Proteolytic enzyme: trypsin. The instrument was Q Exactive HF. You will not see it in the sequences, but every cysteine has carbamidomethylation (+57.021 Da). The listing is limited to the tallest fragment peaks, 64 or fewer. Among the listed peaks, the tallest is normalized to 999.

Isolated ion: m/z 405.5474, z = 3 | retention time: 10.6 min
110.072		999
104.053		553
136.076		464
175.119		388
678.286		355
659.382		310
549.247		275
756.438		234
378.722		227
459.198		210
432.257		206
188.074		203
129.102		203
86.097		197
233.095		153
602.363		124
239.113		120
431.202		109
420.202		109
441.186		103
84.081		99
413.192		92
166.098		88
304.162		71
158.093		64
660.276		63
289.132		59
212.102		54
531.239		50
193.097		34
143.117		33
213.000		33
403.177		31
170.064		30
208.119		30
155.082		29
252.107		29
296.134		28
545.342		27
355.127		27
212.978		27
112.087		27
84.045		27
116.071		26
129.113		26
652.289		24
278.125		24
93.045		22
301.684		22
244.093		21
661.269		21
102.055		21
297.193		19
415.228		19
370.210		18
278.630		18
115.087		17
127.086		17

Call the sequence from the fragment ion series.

The 3+ precursor ion, m/z 405.5474, has neutral mass 1213.620 Da.

y series, read from the C-terminus, beginning at water plus a proton (19.018):
y1 175.119: +156.101 = R
y2 304.162: +129.043 = E
y3 432.257: +128.095 = K
y4 545.342: +113.085 = L/I
y5 602.363: +57.021 = G
y6 659.382: +57.019 = G
y7 756.438: +97.056 = P
What remains between the final y ion and the whole peptide (MH+)? 458.19 = a stretch of undetermined residues

b series, N-terminal end first, starting from the mass of a proton (1.007):
b2 239.113: +238.106 = a gap (could be H + T, in either order)
b3 296.134: +57.021 = G
b4 459.198: +163.064 = Y

Putting the steps together: <238.106>GYPGGLKER. This is not a full sequence. I and L are not distinguished.

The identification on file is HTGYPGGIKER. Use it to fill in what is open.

238.106 Da is HT, whose residues add up to 238.107.
Total: 1213.620 Da calculated, 1213.620 Da from the precursor.

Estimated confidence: confident
Annotation:
y1 175.119
y2 304.162
y3 432.257
y4 545.342
y5 602.363
y5(2+) 301.684
y6 659.382
y7 756.438
y7(2+) 378.722
b2 239.113
b3 296.134
b4 459.198
b5(2+) 278.630
y1-NH3 158.093
y3-NH3 415.228
y3-NH3(2+) 208.119
y7-NH3(2+) 370.210
b3-H2O 278.125
b4-H2O 441.186
b7-H2O 652.289
a4 431.202
int. PG-CO 127.086
int. PG 155.082
int. PGG 212.102
imm(E-H2O) 84.045
imm(K-NH3) 84.081
imm(L/I) 86.097
imm(E) 102.055
imm(H) 110.072
imm(R-NH3) 112.087
imm(R) 129.113
imm(Y) 136.076